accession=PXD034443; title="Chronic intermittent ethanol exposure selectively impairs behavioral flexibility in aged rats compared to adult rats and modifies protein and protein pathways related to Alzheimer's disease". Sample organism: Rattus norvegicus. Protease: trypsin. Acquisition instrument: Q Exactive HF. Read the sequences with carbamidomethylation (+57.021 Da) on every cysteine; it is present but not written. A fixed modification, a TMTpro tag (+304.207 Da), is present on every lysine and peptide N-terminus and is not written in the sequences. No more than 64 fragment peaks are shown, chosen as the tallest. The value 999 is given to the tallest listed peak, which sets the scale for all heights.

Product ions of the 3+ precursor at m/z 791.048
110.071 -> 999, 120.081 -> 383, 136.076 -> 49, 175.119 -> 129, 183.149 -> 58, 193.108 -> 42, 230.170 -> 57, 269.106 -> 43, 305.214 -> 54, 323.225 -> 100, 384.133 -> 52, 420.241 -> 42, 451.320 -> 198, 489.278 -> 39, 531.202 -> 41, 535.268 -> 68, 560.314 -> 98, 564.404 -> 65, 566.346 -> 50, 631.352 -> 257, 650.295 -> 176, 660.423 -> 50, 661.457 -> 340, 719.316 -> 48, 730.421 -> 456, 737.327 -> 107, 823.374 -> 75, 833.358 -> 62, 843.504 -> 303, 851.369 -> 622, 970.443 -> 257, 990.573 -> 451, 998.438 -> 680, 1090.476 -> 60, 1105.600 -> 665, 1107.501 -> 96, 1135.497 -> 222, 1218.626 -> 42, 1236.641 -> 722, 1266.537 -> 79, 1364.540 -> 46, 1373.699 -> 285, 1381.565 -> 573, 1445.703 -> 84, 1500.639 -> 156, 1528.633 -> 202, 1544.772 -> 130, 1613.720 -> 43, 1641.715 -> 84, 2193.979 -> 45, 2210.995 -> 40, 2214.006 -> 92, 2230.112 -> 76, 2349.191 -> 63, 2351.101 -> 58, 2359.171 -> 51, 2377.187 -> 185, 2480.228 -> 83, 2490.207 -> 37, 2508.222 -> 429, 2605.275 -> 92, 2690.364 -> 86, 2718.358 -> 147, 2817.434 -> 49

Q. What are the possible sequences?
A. DDDSNFHMDFIVAASNLR
P(correct): 99%
Next best: n/a

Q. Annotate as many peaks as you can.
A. 110.071 is H immonium, 120.081 is F immonium, 175.119 is y1, 269.106 is HM internal, 305.214 is tag ion, 384.133 is HMD internal, 420.241 is b1, 489.278 is y4, 531.202 is FHMD internal, 535.268 is b2, 560.314 is y5, 631.352 is y6, 650.295 is b3, 719.316 is b4-18, 730.421 is y7, 737.327 is b4, 823.374 is a5, 833.358 is b5-18, 843.504 is y8, 851.369 is b5, 970.443 is a6, 990.573 is y9, 998.438 is b6, 1105.600 is y10, 1107.501 is a7, 1135.497 is b7, 1218.626 is y11-18, 1236.641 is y11, 1266.537 is b8, 1364.540 is b9-17, 1373.699 is y12, 1381.565 is b9, 1500.639 is a10, 1528.633 is b10, 1613.720 is a11, 1641.715 is b11

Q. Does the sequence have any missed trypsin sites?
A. The peptide contains none.

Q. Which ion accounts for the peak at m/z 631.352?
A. m/z 631.352 is labelled y6, which refers to the last 6 residues (AASNLR), charge 1+.